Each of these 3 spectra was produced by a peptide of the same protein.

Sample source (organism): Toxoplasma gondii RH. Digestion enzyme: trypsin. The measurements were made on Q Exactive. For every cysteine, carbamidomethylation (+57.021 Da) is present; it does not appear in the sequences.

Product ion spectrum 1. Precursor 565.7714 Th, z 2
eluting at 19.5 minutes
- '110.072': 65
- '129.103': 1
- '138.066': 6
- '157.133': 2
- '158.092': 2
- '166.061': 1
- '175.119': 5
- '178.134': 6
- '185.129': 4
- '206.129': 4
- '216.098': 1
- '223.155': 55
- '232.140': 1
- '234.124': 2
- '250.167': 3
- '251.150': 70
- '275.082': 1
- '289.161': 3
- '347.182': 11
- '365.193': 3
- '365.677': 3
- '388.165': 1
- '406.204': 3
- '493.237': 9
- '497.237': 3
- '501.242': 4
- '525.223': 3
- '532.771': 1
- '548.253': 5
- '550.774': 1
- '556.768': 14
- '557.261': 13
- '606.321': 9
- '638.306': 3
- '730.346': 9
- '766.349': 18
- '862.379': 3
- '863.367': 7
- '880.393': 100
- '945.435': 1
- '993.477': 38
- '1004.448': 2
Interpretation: HLNCLSSSGR
Assignment confidence: almost certain, 99%
Marked peaks:
880.393,y8
251.150,b2
110.072,imm. H
223.155,a2
993.477,y9
766.349,y7
556.768,precursor-H2O 2+
557.261,precursor-NH3 2+
347.182,b3-H2O
493.237,y5
606.321,y6
863.367,y8-NH3
175.119,y1
525.223,b4
365.193,b3
638.306,b5
497.237,y9 2+
406.204,y4
862.379,y8-H2O
158.092,y1-NH3
388.165,internal LNC
275.082,internal NC
232.140,y2

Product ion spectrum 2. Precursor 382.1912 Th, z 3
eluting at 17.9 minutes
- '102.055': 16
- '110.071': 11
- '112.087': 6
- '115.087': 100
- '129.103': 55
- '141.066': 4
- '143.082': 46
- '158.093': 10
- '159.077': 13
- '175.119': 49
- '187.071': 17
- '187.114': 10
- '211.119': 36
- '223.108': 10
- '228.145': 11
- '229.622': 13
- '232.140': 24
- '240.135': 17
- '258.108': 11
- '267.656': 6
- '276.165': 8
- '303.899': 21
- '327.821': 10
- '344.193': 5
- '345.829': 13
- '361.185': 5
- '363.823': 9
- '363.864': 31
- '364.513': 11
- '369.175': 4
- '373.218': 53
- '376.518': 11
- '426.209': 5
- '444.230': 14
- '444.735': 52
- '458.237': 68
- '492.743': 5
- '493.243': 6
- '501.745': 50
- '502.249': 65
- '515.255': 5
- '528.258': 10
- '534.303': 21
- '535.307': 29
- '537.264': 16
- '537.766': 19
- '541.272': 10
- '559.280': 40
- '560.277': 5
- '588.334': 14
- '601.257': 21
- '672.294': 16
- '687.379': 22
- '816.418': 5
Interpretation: AADAEKTPEGR
Assignment confidence: almost certain, 99%
Marked peaks:
115.087,a2
458.237,y4
501.745,y9 2+
175.119,y1
143.082,b2
559.280,y5
232.140,y2
687.379,y6
537.766,y10 2+ isotope
187.071,internal AD
102.055,imm. E
537.264,y10 2+
444.230,y8 2+
159.077,internal AD-CO
229.622,y4 2+
376.518,precursor-NH3 3+
258.108,b3
528.258,y10-H2O 2+
158.093,y1-NH3
541.272,y5-H2O
112.087,imm. R-NH3
493.243,y9-H2O 2+ isotope
816.418,y7
492.743,y9-H2O 2+
361.185,y3
344.193,y6 2+

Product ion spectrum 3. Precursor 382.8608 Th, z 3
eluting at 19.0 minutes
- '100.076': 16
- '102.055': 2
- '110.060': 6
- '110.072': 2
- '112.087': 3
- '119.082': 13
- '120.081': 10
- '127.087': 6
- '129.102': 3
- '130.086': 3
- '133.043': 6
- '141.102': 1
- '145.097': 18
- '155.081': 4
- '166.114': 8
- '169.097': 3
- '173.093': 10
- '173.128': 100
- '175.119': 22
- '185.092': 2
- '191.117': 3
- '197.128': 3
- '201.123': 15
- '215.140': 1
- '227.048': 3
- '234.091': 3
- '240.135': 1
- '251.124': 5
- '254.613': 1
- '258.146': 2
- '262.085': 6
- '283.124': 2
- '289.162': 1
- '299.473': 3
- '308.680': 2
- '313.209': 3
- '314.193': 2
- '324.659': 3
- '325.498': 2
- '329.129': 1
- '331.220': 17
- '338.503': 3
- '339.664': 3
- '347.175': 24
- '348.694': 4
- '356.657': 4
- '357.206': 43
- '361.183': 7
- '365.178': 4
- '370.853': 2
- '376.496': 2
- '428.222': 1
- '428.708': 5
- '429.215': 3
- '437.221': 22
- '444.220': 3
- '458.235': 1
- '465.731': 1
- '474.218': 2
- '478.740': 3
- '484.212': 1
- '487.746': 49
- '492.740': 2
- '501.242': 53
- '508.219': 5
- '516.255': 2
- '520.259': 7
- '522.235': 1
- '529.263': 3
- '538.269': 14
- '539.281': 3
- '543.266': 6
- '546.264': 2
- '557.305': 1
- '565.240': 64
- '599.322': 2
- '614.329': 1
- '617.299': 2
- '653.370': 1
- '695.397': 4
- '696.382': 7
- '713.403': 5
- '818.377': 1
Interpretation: ATTCPAVDRR
Assignment confidence: almost certain, 99%
Marked peaks:
487.746,y8 2+
357.206,y6 2+
437.221,y7 2+
175.119,y1
145.097,a2
331.220,y2
538.269,y9 2+
173.093,b2
166.114,y2 2+
696.382,y6-NH3
133.043,imm. C(cam)
713.403,y6
428.708,y7-NH3 2+
348.694,y6-NH3 2+
695.397,y6-H2O
155.081,b2-H2O
313.209,y2-H2O
112.087,imm. R-NH3
478.740,y8-H2O 2+
529.263,y9-H2O 2+
308.680,y5 2+
314.193,y2-NH3
325.498,y8 3+
599.322,y5-NH3
329.129,internal CPA

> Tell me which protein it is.
Uncharacterized protein (BN1205_092210, B6KGI0).

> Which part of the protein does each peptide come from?
ATTCPAVDRR (356-365), HLNCLSSSGR (547-556), AADAEKTPEGR (1024-1034).

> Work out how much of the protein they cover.
Out of 1265 residues, 31; that is 2%.